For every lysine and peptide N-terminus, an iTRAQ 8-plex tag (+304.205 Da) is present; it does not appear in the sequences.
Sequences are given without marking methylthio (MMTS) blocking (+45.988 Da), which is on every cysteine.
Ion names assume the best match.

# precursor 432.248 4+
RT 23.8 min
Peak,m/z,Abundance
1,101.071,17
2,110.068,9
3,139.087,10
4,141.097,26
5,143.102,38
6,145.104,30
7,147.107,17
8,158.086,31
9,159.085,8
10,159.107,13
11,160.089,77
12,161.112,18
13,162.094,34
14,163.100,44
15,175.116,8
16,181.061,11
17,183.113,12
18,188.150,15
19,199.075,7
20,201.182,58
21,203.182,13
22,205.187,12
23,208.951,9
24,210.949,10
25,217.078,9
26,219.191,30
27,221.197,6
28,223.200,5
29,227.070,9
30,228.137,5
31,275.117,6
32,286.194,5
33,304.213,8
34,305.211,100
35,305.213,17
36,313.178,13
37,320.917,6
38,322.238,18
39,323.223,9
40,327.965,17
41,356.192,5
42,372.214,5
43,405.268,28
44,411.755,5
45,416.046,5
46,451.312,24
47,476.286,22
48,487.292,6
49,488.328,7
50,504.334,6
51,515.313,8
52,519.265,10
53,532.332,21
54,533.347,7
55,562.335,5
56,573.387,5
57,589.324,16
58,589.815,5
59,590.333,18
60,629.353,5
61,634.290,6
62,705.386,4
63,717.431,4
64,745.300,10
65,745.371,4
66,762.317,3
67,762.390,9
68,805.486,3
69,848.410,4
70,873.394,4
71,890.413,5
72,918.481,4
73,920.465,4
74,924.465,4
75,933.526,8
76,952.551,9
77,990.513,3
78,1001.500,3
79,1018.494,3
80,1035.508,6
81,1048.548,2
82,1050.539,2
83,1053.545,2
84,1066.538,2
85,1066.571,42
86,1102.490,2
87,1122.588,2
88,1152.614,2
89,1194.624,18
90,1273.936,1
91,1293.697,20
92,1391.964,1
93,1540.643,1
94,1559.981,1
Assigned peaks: 451.31 y1 | 304.21 y2²⁺ | 411.76 y4²⁺ | 476.29 y5²⁺ | 1066.57 y6 | 356.19 y6³⁺ | 1194.62 y7 | 1293.70 y8 | 532.33 b2 | 805.49 y4-NH3 | 933.53 y5-H2O | 1048.55 y6-H2O | 515.31 b2-NH3 | 405.27 a1 | 504.33 a2 | 101.07 immonium Q | 305.21 whole tag
Possible peptides: {"QVQDESQRK": "high"}
Calculated mass: 1724.9631 Da
Intensity explained: 28%
Bond coverage: 7 of 8
From protein: Plectin (PLEC, Q15149)
Protein's organism: Homo sapiens
Order not fixed by the main ion series: S6-Q7

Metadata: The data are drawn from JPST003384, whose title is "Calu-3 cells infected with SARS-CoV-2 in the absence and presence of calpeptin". Species sampled: Homo sapiens. Sample conditions: strain: Calu-3; material: cells. Digest: trypsin. The instrument used was TripleTOF 5600.